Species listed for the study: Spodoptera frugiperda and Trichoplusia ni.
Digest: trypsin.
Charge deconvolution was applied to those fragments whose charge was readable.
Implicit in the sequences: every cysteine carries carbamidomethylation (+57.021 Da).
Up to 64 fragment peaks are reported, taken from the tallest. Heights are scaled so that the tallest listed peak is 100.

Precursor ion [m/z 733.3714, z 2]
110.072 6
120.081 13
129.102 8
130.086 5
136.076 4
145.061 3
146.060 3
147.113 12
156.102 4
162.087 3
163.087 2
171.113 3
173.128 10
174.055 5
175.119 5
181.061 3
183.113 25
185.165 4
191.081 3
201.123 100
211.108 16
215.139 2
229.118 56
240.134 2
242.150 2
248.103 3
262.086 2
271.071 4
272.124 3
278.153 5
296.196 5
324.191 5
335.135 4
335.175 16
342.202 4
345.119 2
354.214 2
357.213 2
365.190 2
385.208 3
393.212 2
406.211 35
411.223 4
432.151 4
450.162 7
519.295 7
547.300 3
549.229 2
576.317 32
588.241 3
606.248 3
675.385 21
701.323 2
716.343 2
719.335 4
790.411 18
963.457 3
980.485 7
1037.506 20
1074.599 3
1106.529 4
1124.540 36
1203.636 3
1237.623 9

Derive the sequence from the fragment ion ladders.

The precursor sits at m/z 733.3714 with charge 2+, so the neutral mass is 1464.728 Da.

y series from the C-terminal end, starting value H2O + H+ (19.018):
y1 147.113: +128.095 = K
y2 278.153: +131.040 = M
y3 335.175: +57.022 = G
y4 406.211: +71.036 = A
y5 519.295: +113.084 = L/I
y6 576.317: +57.022 = G
y7 675.385: +99.068 = V
y8 790.411: +115.026 = D
y9 980.485: +190.074 = W(+3.99)
y10 1037.506: +57.021 = G
y11 1124.540: +87.034 = S
y12 1237.623: +113.083 = L/I
Final y -> MH+: 228.11 = perhaps D + L/I, or E + V, or M + P (order unknown)

Start at 1.007 (a proton) and follow the b series from the N-terminus:
b2 229.118: +228.111 = perhaps D + L/I, or E + V, or M + P (order unknown)
b3 342.202: +113.084 = L/I

From these steps alone: [gap 228.111]LSGW[Trp->Kynurenin]DVGLAGMK. Mass does not tell L from I, so L stands for either.

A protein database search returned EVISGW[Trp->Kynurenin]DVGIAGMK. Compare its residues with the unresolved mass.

EV accounts for the 228.111 gap (calc. 228.111).
Total: 1464.728 Da calculated, 1464.728 Da from the precursor.

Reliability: 0.90
Matched peaks: {"y1-H2O": 129.102, "y1-NH3": 130.086, "int. SG": 145.061, "y1": 147.113, "int. GI": 171.113, "a2": 201.123, "b2-H2O": 211.108, "b2": 229.118, "int. GIA": 242.150, "int. GW[Trp->Kynurenin]": 248.103, "int. DVG": 272.124, "y2": 278.153, "b3-H2O": 324.191, "int. SGW[Trp->Kynurenin]": 335.135, "y3": 335.175, "b3": 342.202, "int. VISG": 357.213, "int. DVGI": 385.208, "y4": 406.211, "b4-H2O": 411.223, "int. SGW[Trp->Kynurenin]D": 450.162, "y5": 519.295, "y6": 576.317, "y7": 675.385, "y8": 790.411, "y9-NH3": 963.457, "y9": 980.485, "y10": 1037.506, "y11-H2O": 1106.529, "y11": 1124.540, "y12": 1237.623}